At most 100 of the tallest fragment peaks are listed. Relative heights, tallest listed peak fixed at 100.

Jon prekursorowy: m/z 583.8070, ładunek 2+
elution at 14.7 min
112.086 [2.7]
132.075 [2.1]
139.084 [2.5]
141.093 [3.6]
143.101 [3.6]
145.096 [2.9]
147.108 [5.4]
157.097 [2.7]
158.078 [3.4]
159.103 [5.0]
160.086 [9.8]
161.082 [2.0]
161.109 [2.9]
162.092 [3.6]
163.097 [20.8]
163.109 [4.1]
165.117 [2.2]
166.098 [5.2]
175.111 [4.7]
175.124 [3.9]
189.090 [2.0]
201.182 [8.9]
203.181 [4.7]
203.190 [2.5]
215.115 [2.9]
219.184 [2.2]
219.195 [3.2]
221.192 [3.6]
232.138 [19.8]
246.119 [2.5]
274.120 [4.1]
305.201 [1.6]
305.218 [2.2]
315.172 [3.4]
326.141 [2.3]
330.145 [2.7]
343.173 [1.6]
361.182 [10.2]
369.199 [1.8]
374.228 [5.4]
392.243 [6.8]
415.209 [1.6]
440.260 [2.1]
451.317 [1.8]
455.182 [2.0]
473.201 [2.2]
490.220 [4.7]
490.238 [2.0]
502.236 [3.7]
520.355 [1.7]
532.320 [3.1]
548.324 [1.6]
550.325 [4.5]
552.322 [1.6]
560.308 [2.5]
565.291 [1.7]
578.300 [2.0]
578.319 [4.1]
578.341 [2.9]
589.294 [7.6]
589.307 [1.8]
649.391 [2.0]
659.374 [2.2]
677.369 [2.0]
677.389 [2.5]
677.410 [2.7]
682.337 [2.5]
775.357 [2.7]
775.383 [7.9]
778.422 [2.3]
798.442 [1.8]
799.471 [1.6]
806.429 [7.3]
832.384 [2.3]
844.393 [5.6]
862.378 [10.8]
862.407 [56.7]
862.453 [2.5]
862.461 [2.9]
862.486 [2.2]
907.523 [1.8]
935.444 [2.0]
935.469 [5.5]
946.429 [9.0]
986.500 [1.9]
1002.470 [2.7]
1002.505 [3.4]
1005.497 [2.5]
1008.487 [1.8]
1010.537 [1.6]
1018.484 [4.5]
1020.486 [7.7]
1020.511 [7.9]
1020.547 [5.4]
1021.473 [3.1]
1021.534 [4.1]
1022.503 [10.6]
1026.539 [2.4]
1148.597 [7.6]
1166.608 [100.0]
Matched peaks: immonium R-NH3 (112.086), y2-NH3+ (215.115), y2+ (232.138), y3-H2O+ (343.173), y3+ (361.182), b1+ (392.243), y4-NH3+ (473.201), y4+ (490.220), a2+ (550.325), b2-H2O+ (560.308), b2+ (578.319), y5+ (589.294), a3+ (649.391), b3-H2O+ (659.374), b3+ (677.389), y6+ (775.383), b4+ (806.429), b5+ (935.469), prec+ (1166.608)
Top hit: [iTRAQ8plex]-SWVEEGR, almost certain, 98%
Intensity explained: 36%; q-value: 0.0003; Protein: DNA helicase (TEU_08265, A0A097QV22); Measured neutral mass: 1165.599 Da; Order taken from the database: G6-R7

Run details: Source organism: Thermococcus eurythermalis. Recorded for this sample: strain: A501; material: cells; medium: Thermococcales rich medium; genome: CP008887-CP008888. Cleavage enzyme: trypsin. Mass spectrometer: TripleTOF 5600.